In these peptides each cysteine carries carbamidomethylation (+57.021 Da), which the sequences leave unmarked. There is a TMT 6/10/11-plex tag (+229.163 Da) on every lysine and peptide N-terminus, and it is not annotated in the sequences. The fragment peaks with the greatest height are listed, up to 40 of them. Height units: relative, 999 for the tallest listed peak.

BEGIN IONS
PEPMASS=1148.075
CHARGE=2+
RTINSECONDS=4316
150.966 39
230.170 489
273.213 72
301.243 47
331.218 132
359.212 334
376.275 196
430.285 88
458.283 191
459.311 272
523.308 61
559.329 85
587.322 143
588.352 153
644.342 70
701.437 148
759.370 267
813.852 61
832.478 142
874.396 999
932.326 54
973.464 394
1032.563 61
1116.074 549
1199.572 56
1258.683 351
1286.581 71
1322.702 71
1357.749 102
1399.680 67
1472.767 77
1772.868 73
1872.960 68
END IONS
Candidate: EVEGDDVPESIMLEM(+15.99)K, 0.98
Elemental formula: C92[13C]8H165N19[15N]2O35S2
Explained intensity: 92%
Backbone bonds with an ion: 12 of 15
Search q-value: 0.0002
Neutral mass: 2294.135 Da
Order not fixed by the main ion series: P8-E9, M12-E14
Marked peaks:
874.396	b6
1116.074	p-CH4SO^2+
230.170	tag ion
973.464	b7
1258.683	y9-CH4SO
359.212	b1
459.311	y2-CH4SO
759.370	b5
376.275	y1
458.283	b2
588.352	y3-CH4SO
701.437	y4-CH4SO
587.322	b3
832.478	y5-CH4SO
331.218	a1
1357.749	y10-CH4SO
430.285	a2
559.329	a3
1772.868	b14
1286.581	b10
1322.702	y9
644.342	b4
1399.680	b11
523.308	y2
1199.572	b9

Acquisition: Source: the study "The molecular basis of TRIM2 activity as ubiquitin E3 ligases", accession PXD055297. Organisms in this study: Homo sapiens and Mus musculus. Sample details: method: TMT isobaric labelling, high pH reversed-phase fractionation, nanoLC-MS/MS DDA; fraction: fraction 7. For digestion, trypsin was used. MS/MS fragmentation: HCD.